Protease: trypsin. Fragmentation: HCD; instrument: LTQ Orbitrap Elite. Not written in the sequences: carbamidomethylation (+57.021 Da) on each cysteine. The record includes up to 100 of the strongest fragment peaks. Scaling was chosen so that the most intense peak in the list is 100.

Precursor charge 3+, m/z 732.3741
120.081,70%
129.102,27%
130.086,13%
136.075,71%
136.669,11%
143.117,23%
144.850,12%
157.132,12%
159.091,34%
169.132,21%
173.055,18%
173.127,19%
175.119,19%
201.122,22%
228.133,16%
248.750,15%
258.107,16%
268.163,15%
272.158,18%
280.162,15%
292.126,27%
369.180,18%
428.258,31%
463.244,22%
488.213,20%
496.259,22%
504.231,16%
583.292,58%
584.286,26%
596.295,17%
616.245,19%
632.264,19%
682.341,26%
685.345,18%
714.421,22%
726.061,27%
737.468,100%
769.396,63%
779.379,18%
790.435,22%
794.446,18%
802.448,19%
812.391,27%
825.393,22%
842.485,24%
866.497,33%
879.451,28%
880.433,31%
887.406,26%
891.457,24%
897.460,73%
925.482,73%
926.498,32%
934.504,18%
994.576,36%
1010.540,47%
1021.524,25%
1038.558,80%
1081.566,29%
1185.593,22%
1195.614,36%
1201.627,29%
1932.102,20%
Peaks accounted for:
173.055	b(2)
175.119	y(1)
228.133	int. GGL
272.158	int. GLT
496.259	y(4)
583.292	y(5)
769.396	y(7)
790.435	y(15)++
879.451	y(8)-H2O
880.433	y(8)-NH3
887.406	b(10)
897.460	y(8)
1010.540	y(9)
1081.566	y(10)
1185.593	b(13)
1195.614	y(11)
Proposed sequence: N[+0.9840]GTDGGLTVAINALQSVSSPHR (very likely, 95%)
Calculated mass: 2194.0978 Da | Matched intensity: 29% | Measured neutral mass: 2194.100 Da